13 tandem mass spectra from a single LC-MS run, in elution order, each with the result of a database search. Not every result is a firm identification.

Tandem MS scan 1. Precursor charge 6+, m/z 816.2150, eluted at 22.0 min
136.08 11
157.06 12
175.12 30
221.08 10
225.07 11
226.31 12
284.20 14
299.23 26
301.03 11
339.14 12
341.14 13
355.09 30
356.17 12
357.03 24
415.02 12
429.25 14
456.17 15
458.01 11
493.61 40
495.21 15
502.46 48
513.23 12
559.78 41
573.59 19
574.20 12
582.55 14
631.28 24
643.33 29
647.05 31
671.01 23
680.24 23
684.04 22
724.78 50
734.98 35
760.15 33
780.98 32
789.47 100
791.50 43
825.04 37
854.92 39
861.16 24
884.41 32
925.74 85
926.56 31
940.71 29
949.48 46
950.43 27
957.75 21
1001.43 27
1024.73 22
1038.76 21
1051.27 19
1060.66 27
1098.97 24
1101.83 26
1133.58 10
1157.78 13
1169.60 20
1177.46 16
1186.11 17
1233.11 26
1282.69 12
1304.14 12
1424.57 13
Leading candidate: unidentified
Neutral mass: 4891.246 Da

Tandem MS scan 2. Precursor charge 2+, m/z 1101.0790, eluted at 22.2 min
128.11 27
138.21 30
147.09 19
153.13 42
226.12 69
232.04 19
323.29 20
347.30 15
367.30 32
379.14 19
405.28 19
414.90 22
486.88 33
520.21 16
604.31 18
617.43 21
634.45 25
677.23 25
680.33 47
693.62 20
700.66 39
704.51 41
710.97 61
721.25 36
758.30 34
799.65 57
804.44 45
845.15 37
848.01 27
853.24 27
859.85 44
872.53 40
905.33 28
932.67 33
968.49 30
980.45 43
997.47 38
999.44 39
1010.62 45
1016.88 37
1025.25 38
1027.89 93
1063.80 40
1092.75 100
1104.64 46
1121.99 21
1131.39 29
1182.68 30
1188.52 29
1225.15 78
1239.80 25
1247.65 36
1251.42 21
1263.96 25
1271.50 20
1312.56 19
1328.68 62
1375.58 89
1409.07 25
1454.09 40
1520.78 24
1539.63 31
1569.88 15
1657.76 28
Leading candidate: unidentified
Neutral mass: 2200.143 Da

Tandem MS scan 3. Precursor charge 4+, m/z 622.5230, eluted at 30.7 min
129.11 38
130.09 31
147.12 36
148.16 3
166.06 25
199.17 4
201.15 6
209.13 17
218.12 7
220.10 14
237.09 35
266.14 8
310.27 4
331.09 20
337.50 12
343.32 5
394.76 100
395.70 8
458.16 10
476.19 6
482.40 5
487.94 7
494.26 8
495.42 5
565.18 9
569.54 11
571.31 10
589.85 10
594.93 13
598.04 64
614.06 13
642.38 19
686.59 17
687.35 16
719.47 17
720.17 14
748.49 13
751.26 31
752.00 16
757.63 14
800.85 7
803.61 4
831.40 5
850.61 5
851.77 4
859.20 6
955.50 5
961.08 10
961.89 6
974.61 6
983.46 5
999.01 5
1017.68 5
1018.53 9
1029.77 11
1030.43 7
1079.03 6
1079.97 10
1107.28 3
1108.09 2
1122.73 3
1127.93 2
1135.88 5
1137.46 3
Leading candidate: unassigned
Neutral mass: 2486.063 Da

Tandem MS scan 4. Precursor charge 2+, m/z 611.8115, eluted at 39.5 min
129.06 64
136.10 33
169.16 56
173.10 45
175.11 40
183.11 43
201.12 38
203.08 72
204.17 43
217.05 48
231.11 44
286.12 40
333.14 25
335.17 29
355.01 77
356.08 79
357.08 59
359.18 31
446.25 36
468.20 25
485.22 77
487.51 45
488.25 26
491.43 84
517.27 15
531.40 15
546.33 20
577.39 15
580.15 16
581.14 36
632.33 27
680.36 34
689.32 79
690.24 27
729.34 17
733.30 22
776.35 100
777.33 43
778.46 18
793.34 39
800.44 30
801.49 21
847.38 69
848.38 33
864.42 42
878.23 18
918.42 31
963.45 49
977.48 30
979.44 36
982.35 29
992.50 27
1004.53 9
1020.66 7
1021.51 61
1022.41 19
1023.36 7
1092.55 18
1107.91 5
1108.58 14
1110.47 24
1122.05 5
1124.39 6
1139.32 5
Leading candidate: no reliable match
Neutral mass: 1221.608 Da

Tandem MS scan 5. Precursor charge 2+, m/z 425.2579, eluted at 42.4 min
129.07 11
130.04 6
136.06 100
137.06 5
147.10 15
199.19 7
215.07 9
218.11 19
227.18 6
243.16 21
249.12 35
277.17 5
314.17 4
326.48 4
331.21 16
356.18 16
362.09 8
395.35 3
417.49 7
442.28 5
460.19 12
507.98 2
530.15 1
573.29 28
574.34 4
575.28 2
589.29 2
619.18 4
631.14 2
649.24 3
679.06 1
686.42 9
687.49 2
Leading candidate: YLIEIAK 95%
Formula: C41H68N8O11; Neutral mass: 848.501 Da
Assigned peaks: {"y1": 147.10, "y2": 218.11, "y3": 331.21, "y4": 460.19, "y5": 573.29, "y6": 686.42, "b2": 277.17, "y1-H2O": 129.07, "y3-NH3": 314.17, "y4-H2O": 442.28, "a2": 249.12, "a3": 362.09, "y5 isotope": 574.34, "y6 isotope": 687.49}

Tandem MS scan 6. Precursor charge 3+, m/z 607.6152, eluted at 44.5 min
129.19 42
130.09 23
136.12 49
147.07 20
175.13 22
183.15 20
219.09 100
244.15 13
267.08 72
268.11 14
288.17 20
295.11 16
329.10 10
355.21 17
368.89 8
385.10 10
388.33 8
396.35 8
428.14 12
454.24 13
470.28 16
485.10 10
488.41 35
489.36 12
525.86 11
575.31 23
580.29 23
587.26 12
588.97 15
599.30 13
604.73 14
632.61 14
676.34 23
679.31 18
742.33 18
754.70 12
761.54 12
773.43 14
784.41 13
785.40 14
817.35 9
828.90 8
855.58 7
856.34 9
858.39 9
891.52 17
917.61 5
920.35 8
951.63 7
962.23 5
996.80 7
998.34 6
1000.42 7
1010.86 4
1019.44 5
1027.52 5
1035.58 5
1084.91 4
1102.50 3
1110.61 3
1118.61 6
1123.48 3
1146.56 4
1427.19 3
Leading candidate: no confident match
Neutral mass: 1819.824 Da

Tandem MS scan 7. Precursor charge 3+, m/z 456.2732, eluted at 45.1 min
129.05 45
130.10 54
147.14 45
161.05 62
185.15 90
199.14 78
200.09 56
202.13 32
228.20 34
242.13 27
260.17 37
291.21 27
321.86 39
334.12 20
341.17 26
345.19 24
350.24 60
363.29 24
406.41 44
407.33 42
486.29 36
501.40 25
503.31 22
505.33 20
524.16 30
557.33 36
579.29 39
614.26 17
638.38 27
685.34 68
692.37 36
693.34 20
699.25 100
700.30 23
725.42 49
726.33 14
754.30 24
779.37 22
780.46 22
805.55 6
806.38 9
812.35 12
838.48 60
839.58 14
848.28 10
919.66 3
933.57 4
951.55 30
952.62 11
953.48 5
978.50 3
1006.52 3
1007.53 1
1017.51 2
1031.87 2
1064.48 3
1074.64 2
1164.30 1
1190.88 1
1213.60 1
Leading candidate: TSNLLLSHAGILK 95%
Formula: C61H107N17O18; Neutral mass: 1365.798 Da
Assigned peaks: {"y1": 147.14, "y2": 260.17, "y5": 501.40, "y6": 638.38, "y7": 725.42, "y7++": 363.29, "y8": 838.48, "y9": 951.55, "y10": 1064.48, "b6++": 321.86, "y1-H2O": 129.05, "y2-H2O": 242.13, "y9-H2O": 933.57, "a2": 161.05, "y7 isotope": 726.33, "y8 isotope": 839.58, "y9 isotope": 952.62}

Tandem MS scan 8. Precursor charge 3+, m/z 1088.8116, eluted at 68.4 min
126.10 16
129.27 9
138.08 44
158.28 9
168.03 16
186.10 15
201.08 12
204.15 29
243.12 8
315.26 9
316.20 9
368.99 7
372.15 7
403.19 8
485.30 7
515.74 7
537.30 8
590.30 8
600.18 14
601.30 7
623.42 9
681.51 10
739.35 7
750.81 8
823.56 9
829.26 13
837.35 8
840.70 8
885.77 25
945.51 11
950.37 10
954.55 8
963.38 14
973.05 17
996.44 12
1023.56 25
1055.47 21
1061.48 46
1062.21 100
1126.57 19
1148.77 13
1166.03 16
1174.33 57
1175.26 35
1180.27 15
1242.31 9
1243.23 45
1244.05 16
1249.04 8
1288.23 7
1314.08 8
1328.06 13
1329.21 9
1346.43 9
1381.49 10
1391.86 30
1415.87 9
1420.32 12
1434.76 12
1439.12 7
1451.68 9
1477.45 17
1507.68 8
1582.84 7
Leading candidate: unassigned
Neutral mass: 3263.413 Da

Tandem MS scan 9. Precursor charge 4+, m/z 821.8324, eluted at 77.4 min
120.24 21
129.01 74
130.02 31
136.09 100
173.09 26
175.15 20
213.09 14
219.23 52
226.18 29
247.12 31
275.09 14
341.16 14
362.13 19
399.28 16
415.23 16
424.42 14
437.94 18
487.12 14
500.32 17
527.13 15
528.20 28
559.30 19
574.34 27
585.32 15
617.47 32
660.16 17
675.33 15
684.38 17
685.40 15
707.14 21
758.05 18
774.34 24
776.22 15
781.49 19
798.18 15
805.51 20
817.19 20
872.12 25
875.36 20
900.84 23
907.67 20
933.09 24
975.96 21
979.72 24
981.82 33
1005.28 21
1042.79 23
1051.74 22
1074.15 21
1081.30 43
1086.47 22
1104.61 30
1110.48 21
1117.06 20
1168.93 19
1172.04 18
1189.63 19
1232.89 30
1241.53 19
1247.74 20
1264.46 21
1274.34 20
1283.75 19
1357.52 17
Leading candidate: no reliable match
Neutral mass: 3283.300 Da

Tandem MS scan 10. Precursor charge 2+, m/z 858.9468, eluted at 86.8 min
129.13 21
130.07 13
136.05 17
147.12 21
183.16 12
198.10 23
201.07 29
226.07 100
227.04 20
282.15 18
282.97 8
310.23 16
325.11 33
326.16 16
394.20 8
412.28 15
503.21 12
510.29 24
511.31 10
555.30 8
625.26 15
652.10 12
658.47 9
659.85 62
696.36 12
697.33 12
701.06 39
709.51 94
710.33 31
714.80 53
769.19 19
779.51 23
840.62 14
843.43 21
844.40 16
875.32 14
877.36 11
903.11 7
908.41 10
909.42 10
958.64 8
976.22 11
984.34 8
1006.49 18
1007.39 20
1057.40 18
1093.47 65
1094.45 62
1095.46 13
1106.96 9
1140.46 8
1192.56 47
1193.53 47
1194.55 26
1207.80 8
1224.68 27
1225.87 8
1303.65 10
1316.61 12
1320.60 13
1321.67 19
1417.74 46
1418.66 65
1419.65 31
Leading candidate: none found
Neutral mass: 1715.879 Da

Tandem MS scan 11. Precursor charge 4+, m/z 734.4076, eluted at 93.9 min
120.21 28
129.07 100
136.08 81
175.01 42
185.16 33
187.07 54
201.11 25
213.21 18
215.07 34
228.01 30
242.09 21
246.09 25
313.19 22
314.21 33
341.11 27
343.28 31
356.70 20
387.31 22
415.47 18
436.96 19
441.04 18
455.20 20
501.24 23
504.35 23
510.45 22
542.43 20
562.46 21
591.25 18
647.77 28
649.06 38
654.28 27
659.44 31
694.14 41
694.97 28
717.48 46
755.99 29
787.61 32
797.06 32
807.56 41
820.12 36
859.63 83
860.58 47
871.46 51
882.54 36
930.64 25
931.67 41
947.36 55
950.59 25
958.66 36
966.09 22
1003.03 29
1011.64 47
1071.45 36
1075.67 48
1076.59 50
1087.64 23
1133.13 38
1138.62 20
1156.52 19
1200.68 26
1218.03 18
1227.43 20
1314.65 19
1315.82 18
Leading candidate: GSTITLVLKEEATDYLELETVKNLVR 99%
Formula: C130H220N32O44; Neutral mass: 2933.601 Da
Assigned peaks: {"y1": 175.01, "y3": 387.31, "y4": 501.24, "y7++": 415.47, "y8": 958.66, "y9": 1071.45, "y10": 1200.68, "y15++": 882.54, "y16++": 947.36, "y17++": 1011.64, "y18++": 1075.67, "y18+++": 717.48, "y22+++": 859.63, "b3": 246.09, "b22++": 1218.03, "b3-H2O": 228.01, "b4-H2O": 341.11, "b7-H2O": 654.28, "imm. Y": 136.08}

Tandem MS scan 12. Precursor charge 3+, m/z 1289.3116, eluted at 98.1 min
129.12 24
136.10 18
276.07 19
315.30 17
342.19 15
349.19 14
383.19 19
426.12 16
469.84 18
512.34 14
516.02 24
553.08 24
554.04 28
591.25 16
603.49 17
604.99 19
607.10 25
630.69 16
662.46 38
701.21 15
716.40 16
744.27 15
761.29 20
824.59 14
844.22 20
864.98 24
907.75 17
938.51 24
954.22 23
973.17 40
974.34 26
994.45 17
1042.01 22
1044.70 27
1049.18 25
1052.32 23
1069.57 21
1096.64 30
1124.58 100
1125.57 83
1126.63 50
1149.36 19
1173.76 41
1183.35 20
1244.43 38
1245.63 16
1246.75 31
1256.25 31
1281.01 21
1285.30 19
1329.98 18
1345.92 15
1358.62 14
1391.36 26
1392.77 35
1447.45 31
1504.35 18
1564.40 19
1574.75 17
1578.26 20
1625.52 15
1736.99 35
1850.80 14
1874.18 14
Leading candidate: unknown
Neutral mass: 3864.913 Da

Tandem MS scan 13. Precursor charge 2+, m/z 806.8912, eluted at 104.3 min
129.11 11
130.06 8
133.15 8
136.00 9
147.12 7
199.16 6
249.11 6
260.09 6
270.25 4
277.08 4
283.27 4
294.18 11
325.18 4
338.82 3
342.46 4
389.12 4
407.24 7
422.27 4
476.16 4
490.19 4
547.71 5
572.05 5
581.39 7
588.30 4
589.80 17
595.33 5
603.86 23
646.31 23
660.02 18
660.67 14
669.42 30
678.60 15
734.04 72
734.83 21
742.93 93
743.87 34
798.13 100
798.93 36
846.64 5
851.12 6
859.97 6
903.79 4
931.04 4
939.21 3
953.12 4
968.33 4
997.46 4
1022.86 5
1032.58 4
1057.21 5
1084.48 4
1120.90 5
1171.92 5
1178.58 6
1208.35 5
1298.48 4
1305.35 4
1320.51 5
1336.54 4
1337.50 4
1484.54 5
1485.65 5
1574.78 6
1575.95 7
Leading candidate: unidentified
Neutral mass: 1611.768 Da

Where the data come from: Taxon: Xenopus laevis. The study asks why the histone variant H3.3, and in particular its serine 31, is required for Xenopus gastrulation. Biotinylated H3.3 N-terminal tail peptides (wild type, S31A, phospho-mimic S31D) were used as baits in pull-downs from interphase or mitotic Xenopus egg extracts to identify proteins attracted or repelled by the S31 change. Sample details: material: egg extract; extract: biotinylated H3.3 N-terminal tail peptide pull-down, streptavidin beads. Proteins were digested with trypsin. Measured on Orbitrap Fusion (HCD). MS2 resolution: low (0.5 m/z tolerance).